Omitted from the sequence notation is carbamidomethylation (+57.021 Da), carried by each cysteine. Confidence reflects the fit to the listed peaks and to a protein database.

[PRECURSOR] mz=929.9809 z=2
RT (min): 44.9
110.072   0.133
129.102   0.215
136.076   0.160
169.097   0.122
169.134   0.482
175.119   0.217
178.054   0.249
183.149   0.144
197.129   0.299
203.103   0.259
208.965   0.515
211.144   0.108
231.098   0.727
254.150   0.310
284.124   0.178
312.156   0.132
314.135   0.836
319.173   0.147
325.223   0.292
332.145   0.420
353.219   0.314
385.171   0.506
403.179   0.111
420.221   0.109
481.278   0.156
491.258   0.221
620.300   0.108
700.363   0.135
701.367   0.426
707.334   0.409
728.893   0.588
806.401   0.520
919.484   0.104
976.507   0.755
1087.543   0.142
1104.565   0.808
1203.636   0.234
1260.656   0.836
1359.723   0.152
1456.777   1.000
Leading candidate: TETAPVGVQGIVSEATGSR, confident, 99%
PTMs: none; Mass error: +2.2 ppm; Intensity explained: 80%; Backbone bonds with an ion: 16 of 18; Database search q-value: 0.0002; Source protein: SH3_10 domain-containing protein (A0A1I8HNL6); Protein's organism: Macrostomum lignano; Measured neutral mass: 1857.947 Da
Ions assigned: internal AP 169.097; internal PV-28 169.134; y1 175.119; internal PV 197.129; a2 203.103; b2 231.098; internal PVG 254.150; b3-18 314.135; y3 319.173; b3 332.145; internal PVGV 353.219; b4-18 385.171; b4 403.179; y4 420.221; internal PVGVQ 481.278; y5 491.258; y6 620.300; y7 707.334; y15^2 728.893; y8 806.401; y9 919.484; y10 976.507; y11-17 1087.543; y11 1104.565; y12 1203.636; y13 1260.656; y14 1359.723; y15 1456.777

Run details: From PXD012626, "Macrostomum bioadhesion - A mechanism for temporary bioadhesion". Taxon: Macrostomum lignano. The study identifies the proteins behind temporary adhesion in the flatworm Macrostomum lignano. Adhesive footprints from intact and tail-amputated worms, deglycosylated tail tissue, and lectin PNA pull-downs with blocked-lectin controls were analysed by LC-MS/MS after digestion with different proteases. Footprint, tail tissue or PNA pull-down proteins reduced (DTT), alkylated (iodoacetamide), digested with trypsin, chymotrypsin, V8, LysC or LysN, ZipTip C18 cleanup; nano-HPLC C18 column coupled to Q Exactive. Sample details: strain: DV1; material: tail tissue; extract: deglycosylated. The sample was digested using trypsin. Run on Q Exactive, fragmented with HCD.